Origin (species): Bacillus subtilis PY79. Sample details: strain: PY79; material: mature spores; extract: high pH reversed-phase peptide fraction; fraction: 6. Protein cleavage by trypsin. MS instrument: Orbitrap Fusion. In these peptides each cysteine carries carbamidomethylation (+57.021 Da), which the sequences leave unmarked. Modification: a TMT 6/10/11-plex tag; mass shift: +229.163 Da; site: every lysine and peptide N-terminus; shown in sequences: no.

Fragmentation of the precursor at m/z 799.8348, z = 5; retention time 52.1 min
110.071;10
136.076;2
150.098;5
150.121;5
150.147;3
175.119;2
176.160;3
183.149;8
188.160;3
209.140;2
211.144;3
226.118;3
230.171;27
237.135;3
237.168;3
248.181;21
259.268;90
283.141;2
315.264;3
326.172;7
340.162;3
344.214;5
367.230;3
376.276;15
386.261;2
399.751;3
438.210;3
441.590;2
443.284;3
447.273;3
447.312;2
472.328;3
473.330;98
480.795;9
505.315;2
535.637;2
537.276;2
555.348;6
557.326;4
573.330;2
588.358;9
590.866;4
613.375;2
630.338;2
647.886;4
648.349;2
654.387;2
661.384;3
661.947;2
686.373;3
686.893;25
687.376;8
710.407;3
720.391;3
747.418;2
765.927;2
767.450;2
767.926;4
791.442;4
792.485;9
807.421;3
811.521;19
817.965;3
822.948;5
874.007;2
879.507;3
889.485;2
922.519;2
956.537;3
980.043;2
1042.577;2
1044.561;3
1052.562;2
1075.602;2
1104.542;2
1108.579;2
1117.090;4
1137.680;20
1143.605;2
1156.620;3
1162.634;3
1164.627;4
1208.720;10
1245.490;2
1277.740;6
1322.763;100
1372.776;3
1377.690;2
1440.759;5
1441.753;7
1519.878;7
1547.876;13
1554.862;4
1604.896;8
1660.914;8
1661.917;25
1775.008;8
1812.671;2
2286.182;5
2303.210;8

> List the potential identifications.
HSKPTQANPQGGISNQEAPIHVSNVM(ox)PLDPK (high)

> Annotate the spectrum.
376.276 = y1; 473.330 = y2; 237.168 = y2++; 588.358 = y3; 399.751 = y5++; 367.230 = b1; 811.521 = b3; 505.315 = b5++; 1137.680 = b6; 1208.720 = b7; 1322.763 = b8; 441.590 = b8+++; 710.407 = b9++; 1547.876 = b10; 1604.896 = b11; 535.637 = b11+++; 1661.917 = b12; 1775.008 = b13; 1052.562 = b16++; 1117.090 = b17++; 765.927 = b10-NH3++; 822.948 = b12-NH3++; 922.519 = b14-H2O++; 1108.579 = b17-NH3++; 1143.605 = b18-H2O++; 1519.878 = a10; 183.149 = internal PI-CO; 209.140 = internal HV-CO; 211.144 = internal PI; 226.118 = internal PQ; 237.135 = internal HV; 283.141 = internal ANP; 326.172 = internal PLD; 340.162 = internal NPQ; 438.210 = internal HVSN; 447.273 = internal PIHV; 648.349 = internal PIHVSN; 110.071 = imm(H); 230.171 = tag ion

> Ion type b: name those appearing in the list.
b1, b3, b5, b6, b7, b8, b9, b10, b11, b12, b13, b16 and b17.

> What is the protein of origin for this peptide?
Large ribosomal subunit protein uL24 (rplX, P0CI78), residues 44 to 74.